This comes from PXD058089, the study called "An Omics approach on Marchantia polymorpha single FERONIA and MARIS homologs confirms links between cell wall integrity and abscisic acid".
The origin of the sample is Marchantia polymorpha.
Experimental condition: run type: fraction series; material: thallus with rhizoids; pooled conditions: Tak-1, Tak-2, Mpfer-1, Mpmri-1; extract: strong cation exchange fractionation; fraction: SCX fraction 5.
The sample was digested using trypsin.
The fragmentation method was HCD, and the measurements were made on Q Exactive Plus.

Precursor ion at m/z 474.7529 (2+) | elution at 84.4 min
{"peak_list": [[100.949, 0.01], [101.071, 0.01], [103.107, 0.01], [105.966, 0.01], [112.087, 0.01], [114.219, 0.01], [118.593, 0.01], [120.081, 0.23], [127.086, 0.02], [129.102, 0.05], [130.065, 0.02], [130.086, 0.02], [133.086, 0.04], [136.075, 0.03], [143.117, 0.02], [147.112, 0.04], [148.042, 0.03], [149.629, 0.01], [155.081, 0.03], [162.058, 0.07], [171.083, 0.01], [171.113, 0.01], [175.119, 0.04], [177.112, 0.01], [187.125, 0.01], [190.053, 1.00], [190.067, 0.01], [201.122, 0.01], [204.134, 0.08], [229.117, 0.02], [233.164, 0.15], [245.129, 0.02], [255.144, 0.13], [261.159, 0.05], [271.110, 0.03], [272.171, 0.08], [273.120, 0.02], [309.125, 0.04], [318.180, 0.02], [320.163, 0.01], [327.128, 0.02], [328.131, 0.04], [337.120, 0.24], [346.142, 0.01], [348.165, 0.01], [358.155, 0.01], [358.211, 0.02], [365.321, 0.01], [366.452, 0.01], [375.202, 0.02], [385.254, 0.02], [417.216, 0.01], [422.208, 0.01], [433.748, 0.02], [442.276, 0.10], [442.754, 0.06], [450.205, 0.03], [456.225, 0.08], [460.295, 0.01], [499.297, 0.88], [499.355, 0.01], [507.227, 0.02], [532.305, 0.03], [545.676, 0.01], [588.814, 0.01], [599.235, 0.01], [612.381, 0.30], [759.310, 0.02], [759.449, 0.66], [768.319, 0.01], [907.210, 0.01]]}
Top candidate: (+42.01)-M(+15.99)FLGGLPR
Confidence: 99%
Modifications: acetylation on the N-terminus and oxidation on M1; Molecular formula: C43H69N11O11S; Intensity explained: 81%; Cleavages seen: 7 of 7; From protein: Mitochondrial import receptor subunit TOM6 homolog (Mp_1g11140, A0AAF6ANW9); Protein positions: 1-8
Peak labels: 175.119 is y(1) | 272.171 is y(2) | 385.254 is y(3) | 442.276 is y(4) | 499.297 is y(5) | 612.381 is y(6) | 759.449 is y(7) | 190.053 is b(1) | 337.120 is b(2) | 450.205 is b(3) | 507.227 is b(4) | 255.144 is y(2)-NH3 | 273.120 is b(2)-CH4SO | 162.058 is a(1) | 309.125 is a(2) | 422.208 is a(3) | 442.754 is precursor-CH4SO++ | 143.117 is int. LG-CO | 171.113 is int. LG | 233.164 is int. FL-CO | 261.159 is int. FL | 318.180 is int. FLG | 375.202 is int. FLGG | 112.087 is immonium R-NH3 | 120.081 is immonium F